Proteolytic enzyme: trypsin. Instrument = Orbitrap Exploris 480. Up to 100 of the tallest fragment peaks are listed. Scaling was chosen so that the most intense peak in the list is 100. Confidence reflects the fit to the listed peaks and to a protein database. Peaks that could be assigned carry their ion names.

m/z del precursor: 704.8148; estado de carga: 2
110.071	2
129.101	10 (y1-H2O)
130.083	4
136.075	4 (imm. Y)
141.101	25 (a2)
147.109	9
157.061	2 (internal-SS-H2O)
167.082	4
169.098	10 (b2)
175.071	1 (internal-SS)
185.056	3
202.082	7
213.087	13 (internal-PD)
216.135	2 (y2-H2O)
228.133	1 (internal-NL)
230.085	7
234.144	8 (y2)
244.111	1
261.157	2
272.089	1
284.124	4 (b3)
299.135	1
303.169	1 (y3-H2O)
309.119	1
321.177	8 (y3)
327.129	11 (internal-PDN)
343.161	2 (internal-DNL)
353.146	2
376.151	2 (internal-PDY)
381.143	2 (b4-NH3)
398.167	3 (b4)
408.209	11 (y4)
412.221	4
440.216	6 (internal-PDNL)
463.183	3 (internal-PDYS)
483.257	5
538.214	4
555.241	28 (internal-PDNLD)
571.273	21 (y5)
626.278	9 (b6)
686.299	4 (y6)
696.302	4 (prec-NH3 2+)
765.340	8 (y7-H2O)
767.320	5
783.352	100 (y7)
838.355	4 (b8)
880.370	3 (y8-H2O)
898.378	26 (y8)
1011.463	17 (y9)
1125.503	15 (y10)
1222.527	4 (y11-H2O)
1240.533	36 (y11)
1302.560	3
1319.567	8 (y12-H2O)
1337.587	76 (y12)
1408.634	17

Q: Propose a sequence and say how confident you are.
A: APDNLDPDYSSSK
Reliability: 0.99